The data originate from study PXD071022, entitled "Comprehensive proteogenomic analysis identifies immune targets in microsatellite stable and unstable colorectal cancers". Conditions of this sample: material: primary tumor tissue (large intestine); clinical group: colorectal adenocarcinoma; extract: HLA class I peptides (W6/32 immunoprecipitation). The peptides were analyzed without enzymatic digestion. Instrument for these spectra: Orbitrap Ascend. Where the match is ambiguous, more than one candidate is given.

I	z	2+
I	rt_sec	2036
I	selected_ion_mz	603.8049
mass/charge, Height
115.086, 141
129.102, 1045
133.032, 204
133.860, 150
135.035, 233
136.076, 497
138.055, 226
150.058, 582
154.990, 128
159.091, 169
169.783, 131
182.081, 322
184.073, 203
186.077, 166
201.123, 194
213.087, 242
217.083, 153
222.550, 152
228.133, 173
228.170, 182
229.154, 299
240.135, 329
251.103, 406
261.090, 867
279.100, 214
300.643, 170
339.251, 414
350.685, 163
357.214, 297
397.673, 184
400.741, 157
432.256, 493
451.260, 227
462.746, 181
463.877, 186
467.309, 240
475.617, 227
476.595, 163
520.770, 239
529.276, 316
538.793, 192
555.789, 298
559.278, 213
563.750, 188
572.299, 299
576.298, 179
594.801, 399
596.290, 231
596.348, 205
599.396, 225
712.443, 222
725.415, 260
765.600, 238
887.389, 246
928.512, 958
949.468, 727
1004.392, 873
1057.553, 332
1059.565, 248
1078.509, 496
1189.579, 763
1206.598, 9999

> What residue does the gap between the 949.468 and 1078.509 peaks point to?
The distance between the peaks is 129.041, which fits the residue mass of glutamate (E), 129.043.

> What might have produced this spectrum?
#1 KEVKLNSEEM: near certain

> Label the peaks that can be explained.
y1 at 150.06 | b2-18 at 240.14 | y2-18 at 261.09 | y2 at 279.10 | b3 at 357.21 | b9-17^2 at 520.77 | b9^2 at 529.28 | p-18^2 at 594.80 | b6 at 712.44 | b8 at 928.51 | y8 at 949.47 | b9 at 1057.55 | y9 at 1078.51 | p at 1206.60

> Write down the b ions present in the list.
b3, b6, b8 and b9.

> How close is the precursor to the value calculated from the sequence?
Theory gives m/z 603.8054; the error is then -0.8 ppm.